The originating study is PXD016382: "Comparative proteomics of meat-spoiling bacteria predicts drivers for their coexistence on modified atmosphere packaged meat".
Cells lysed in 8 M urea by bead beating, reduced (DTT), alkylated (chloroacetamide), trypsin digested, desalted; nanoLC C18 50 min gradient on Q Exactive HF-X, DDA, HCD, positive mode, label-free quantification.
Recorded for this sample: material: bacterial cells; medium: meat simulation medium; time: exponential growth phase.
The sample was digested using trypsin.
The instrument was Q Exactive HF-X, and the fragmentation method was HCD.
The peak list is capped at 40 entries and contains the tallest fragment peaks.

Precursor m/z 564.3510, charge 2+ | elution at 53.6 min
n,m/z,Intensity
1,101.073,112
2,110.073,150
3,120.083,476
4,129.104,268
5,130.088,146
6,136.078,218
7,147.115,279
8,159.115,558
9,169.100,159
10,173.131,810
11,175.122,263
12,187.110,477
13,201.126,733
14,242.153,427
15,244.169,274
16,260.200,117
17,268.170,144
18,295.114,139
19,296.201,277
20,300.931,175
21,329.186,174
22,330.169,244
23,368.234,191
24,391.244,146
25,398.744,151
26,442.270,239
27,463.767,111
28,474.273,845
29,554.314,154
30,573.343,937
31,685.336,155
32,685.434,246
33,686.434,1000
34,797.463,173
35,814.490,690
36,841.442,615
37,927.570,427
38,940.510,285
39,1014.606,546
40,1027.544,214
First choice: ISLQLVGIER, 99%
Modifications: none | Formula: C50H90N14O15 | Theoretical neutral mass: 1126.6710 Da | Error: +14.6 ppm | Explained intensity: 57% | Backbone bonds with an ion: 7 of 9 | From protein: AIPR family protein (MX635_10180, A0AAW8RAR8) | Protein positions: 176-185 | Taxon: Carnobacterium divergens | Observed mass: 1126.687 Da | Residues whose order the peaks leave open: G7-E9
Ion assignments:
y_1	175.12
y_4	474.27
y_5	573.34
y_6	686.43
y_7	814.49
y_8	927.57
y_9	1014.61
b_2	201.13
b_4	442.27
y_7-NH3	797.46
y_7-H2O^2	398.74
b_3-H2O	296.20
a_2	173.13
int(LQ)	242.15
int(SLQ)	329.19
Imm-Q	101.07
Likely interfering peptide: VSVGVMYMIK/2 at m/z 563.81, with y_1 147.12, b_2 187.11, y_2 260.20, y_3 391.24, y_7 841.44, y_8 940.51, y_9 1027.54